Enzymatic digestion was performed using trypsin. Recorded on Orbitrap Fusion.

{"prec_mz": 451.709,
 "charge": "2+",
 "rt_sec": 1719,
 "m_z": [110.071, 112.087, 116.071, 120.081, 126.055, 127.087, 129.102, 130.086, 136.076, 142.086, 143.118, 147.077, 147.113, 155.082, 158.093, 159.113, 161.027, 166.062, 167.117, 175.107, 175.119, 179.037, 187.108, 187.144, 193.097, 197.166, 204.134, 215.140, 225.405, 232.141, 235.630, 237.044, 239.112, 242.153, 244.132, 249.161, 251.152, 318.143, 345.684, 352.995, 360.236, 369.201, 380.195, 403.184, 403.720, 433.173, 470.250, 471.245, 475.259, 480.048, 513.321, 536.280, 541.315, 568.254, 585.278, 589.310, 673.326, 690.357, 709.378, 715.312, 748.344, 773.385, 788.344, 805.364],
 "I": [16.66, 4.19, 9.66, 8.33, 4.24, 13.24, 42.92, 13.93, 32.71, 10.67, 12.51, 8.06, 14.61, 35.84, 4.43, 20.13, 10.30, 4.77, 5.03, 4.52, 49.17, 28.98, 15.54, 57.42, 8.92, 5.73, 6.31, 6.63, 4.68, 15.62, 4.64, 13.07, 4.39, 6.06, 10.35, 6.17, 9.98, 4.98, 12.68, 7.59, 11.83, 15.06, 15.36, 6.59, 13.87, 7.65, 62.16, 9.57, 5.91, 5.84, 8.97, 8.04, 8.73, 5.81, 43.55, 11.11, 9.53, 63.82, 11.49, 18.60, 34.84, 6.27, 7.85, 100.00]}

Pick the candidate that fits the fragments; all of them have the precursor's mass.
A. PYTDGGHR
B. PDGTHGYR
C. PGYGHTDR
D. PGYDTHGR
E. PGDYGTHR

Choice D (PGYDTHGR).

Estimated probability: 99%
Interpreted peaks: 110.071 is immonium H, 112.087 is immonium R-NH3, 127.087 is a2, 136.076 is immonium Y, 155.082 is b2, 158.093 is y1-NH3, 175.119 is y1, 232.141 is y2, 235.630 is y4++, 318.143 is b3, 369.201 is y3, 403.184 is y7++, 433.173 is b4, 470.250 is y4, 568.254 is y5-NH3, 585.278 is y5, 748.344 is y6, 788.344 is y7-NH3, 805.364 is y7